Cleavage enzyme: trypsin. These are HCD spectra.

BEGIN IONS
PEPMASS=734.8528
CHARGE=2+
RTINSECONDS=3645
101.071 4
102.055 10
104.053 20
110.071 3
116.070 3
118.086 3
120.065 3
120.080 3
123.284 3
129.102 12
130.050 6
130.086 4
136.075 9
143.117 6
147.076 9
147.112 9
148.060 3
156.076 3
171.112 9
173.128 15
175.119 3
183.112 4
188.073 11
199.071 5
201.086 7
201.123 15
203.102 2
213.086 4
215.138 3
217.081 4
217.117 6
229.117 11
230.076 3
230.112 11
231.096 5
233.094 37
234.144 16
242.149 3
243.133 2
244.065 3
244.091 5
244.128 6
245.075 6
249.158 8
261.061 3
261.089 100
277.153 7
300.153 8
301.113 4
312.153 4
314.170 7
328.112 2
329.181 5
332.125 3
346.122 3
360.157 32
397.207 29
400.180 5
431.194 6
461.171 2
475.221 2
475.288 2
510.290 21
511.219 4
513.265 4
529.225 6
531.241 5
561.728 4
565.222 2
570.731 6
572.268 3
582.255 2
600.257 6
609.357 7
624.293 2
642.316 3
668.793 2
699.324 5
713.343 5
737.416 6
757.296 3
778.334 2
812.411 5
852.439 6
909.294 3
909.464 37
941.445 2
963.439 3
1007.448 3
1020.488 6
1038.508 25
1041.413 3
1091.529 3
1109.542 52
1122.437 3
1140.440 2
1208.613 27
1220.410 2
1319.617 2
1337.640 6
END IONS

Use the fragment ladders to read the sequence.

The precursor at m/z 734.8528 with charge 2+ has a neutral mass of 1467.691 Da.

Series: y; read from: C-terminus; start: water plus a proton (19.018):
y1 147.112: +128.094 = K
y2 234.144: +87.032 = S
y3 397.207: +163.063 = Y
y4 510.290: +113.083 = L/I
y5 609.357: +99.067 = V
y6 737.416: +128.059 = Q
y7 852.439: +115.023 = D
y8 909.464: +57.025 = G
y9 1038.508: +129.044 = E
y10 1109.542: +71.034 = A
y11 1208.613: +99.071 = V
From: last y ion; to: whole peptide (MH+); difference: 260.09 = perhaps E + M (order unknown)

For the b series, read from the N-terminus and start from a proton (1.007):
b2 261.089: +260.082 = perhaps E + M (order unknown)
b3 360.157: +99.068 = V
b4 431.194: +71.037 = A

That gives [gap 260.082]VAEGDQVLYSK; these steps do not settle the rest. Any L could be I.

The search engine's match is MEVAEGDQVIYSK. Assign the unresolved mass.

260.082 = ME (calculated 260.083)
Peptide mass: 1467.692 Da (calculated).

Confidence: high
Explained peaks: 101.071 (imm Q), 102.055 (imm E), 104.053 (imm M), 129.102 (y1-H2O+), 130.086 (y1-NH3+), 136.075 (imm Y), 143.117 (int VA-CO), 147.112 (y1+), 171.112 (int VA), 201.086 (int AE), 201.123 (int EV-CO), 217.117 (y2-NH3+), 229.117 (int EV), 233.094 (a2+), 234.144 (y2+), 244.091 (int DQ), 249.158 (int IY-CO), 261.089 (b2+), 277.153 (int IY), 300.153 (int EVA), 301.113 (int GDQ), 360.157 (b3+), 397.207 (y3+), 400.180 (int GDQV), 431.194 (b4+), 510.290 (y4+), 609.357 (y5+), 737.416 (y6+), 852.439 (y7+), 909.464 (y8+), 1020.488 (y9-H2O+), 1038.508 (y9+), 1091.529 (y10-H2O+), 1109.542 (y10+), 1208.613 (y11+)